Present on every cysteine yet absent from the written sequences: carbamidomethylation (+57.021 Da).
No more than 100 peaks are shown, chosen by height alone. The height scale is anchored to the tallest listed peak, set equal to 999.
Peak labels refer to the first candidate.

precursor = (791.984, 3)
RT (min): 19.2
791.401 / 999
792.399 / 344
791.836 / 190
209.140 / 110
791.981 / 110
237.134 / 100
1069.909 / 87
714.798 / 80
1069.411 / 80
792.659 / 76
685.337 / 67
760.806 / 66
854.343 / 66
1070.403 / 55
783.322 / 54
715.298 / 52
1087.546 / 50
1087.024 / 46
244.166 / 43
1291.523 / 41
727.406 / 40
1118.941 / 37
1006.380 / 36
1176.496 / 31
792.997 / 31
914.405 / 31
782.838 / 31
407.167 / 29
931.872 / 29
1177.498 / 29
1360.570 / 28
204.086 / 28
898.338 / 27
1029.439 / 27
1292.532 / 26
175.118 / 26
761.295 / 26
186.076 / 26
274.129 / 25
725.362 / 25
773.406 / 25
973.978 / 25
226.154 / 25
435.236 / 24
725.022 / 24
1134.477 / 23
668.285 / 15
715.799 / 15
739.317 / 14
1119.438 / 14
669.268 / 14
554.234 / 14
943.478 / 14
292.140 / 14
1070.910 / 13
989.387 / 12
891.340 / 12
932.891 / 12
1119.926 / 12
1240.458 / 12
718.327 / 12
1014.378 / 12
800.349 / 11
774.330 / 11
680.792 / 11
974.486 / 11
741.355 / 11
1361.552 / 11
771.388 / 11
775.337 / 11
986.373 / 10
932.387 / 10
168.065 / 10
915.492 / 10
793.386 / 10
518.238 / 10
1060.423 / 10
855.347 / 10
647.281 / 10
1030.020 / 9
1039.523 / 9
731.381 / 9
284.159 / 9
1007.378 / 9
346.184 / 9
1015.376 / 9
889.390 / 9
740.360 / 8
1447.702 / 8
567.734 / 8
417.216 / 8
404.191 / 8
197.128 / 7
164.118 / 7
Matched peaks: 244.166: y2 +PK, 404.191: y3 +C, 518.238: y4 +N, 647.281: y5 +E, 891.340: y7 +DE, 1006.380: y8 +D, 1134.477: y9 +K, 567.734: y9++, 1360.570: y11 +PE, 680.792: y11++, 760.806: y12++ +C, 931.872: y16++, 989.387: y17++ +D, 1069.411: y18++ +C, 1118.941: y19++ +V, 237.134: b2 +HV, 668.285: b6, 739.317: b7 +A, 854.343: b8 +D, 1014.378: b9 +C, 1240.458: b11 +PE, 226.154: y2-H2O, 1060.423: y18-H2O++, 209.140: a2, 986.373: a9, 791.981: prec+++, 855.347: b8 iso1, 1007.378: y8 iso1, 1015.376: b9 iso1, 1069.909: y18++ iso1, 1070.403: y18++ iso2, 1070.910: y18++ iso3, 1119.438: y19++ iso1
Candidate peptides:
* HVCDGVADCPEKDDEENCPK | very strong
PTMs: only the fixed ones
Chemical formula: C93H144N28O39S3
Calculated monoisotopic mass: 2372.9308 Da
Share of listed intensity explained: 28%
Precursor neutral mass: 2372.930 Da
Order not shown by the fragments: G5-V6, P10-E11, D14-E15, P19-K20

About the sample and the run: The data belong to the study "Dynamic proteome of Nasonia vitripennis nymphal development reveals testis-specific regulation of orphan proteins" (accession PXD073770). Material from Nasonia vitripennis was analysed. The proteins had been digested by trypsin. MS instrument: Q Exactive HF.